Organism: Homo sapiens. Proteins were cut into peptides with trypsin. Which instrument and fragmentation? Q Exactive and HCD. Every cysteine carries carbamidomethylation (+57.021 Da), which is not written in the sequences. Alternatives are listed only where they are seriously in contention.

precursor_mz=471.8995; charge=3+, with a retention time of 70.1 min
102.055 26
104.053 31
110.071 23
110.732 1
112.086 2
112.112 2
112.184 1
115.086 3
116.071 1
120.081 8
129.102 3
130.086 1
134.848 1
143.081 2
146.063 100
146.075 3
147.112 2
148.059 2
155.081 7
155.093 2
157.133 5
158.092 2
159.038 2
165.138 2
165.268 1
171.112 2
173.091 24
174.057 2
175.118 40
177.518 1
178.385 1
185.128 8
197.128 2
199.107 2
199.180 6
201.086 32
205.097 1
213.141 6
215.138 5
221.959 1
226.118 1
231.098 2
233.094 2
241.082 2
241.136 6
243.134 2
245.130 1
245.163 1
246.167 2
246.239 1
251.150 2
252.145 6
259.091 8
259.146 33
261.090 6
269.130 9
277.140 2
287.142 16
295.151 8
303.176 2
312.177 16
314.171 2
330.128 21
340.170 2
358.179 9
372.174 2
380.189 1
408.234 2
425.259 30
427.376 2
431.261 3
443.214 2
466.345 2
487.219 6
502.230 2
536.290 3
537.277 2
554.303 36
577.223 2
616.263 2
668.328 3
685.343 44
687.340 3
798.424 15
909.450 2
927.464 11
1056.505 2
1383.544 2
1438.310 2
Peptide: [+42.0106]-MIAEEIMEIHR
Estimated probability: 85%
PTMs: acetylation on the N-terminus | Formula: C60H100N16O19S2 | Calculated mass: 1412.6792 Da | Explained intensity: 85% | Bonds covered: 10 of 10 | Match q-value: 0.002 | From protein: Basic helix-loop-helix ARNT-like protein 1 (BMAL1, O00327) | Measured neutral mass: 1412.677 Da
What each peak is: 102.06 (immonium E); 104.05 (immonium M); 110.07 (immonium H); 112.09 (immonium R-NH3); 146.06 (a1); 157.13 (internal IA-CO); 158.09 (y1-NH3); 173.09 (internal AE-CO); 174.06 (b1); 175.12 (y1); 185.13 (internal IA); 201.09 (internal AE); 215.14 (internal EI-CO); 231.10 (internal EE-CO); 233.09 (internal ME-CO); 241.08 (internal EE-H2O); 243.13 (internal EI); 245.13 (internal IM); 251.15 (internal IH); 259.09 (internal EE); 259.15 (a2); 261.09 (internal ME); 269.13 (b2-H2O); 287.14 (b2); 295.15 (y2-NH3); 312.18 (y2); 314.17 (internal IAE); 330.13 (internal AEE); 340.17 (b3-H2O); 358.18 (b3); 372.17 (internal EEI); 380.19 (internal EIH); 408.23 (y3-NH3); 425.26 (y3); 443.21 (internal IAEE); 487.22 (b4); 536.29 (y4-H2O); 537.28 (y4-NH3); 554.30 (y4); 616.26 (b5); 685.34 (y5); 798.42 (y6); 909.45 (y7-H2O); 927.46 (y7); 1056.51 (y8)